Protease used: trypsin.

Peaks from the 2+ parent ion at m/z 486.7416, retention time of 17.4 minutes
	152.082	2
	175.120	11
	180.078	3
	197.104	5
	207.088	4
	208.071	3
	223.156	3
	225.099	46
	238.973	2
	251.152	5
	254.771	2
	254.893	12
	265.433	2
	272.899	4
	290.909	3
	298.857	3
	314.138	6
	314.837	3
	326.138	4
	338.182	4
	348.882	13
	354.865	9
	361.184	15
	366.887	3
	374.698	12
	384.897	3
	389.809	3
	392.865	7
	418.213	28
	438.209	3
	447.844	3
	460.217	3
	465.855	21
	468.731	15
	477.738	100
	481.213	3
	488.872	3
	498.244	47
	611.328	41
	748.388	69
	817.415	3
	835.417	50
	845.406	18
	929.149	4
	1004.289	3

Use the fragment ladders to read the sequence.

The precursor is at m/z 486.7416, its charge is 2+, and its neutral mass is 971.469 Da.

y ions, from the C-terminus, starting at water plus a proton (19.018):
y1 175.120: +156.102 = R
y ion 361.184: +186.064 = maybe W, or A + D, or E + G; order not shown
y ion 498.244: +137.060 = H
y ion 611.328: +113.084 = L/I
y ion 748.388: +137.060 = H
y ion 835.417: +87.029 = S
Interval from the last y ion to the full peptide (MH+): 137.06 = H

Putting the steps together: HSHLH{186.064}R. This is not a full sequence. Read L as L or I.

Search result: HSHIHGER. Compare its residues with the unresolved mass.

- GE: calculated 186.064, observed 186.064
Whole peptide: calculated 971.469 Da, measured 971.469.

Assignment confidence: 0.99
Fragment ions: 175.120 [y1 +R] | 361.184 [y3 +GE] | 498.244 [y4 +H] | 611.328 [y5 +I] | 748.388 [y6 +H] | 374.698 [y6(2+)] | 835.417 [y7 +S] | 418.213 [y7(2+)] | 225.099 [b2 +HS] | 481.213 [y4-NH3] | 817.415 [y7-H2O] | 207.088 [b2-H2O] | 197.104 [a2] | 477.738 [p-H2O(2+)] | 223.156 [internal HI-CO] | 251.152 [internal HI] | 338.182 [internal SHI]